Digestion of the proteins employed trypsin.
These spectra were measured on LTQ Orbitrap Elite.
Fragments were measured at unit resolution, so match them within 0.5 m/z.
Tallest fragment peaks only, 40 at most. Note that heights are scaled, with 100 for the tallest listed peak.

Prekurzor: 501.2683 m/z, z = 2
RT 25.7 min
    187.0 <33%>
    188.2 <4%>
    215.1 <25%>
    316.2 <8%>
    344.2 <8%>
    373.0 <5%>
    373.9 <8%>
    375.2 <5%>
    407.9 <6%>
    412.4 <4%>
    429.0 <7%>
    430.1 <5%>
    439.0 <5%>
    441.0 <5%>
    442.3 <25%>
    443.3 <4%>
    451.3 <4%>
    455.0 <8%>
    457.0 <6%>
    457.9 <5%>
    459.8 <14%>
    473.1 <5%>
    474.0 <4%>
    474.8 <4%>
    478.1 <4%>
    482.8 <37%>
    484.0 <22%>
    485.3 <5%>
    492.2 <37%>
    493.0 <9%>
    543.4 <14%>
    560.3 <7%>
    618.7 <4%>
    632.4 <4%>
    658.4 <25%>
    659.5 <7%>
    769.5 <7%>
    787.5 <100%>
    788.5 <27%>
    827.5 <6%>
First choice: TLEDTPAVR (very strong)
Modified residues: none
Bond coverage: 5 of 8
Peak labels: a2 = 187.0; b2 = 215.1; a3 = 316.2; b3 = 344.2; y4 = 442.3; y4 M+1 = 443.3; precursor-H2O(2+) = 492.2; y5 = 543.4; b5 = 560.3; y6 = 658.4; y6 M+1 = 659.5; y7 = 787.5; y7 M+1 = 788.5; b8 = 827.5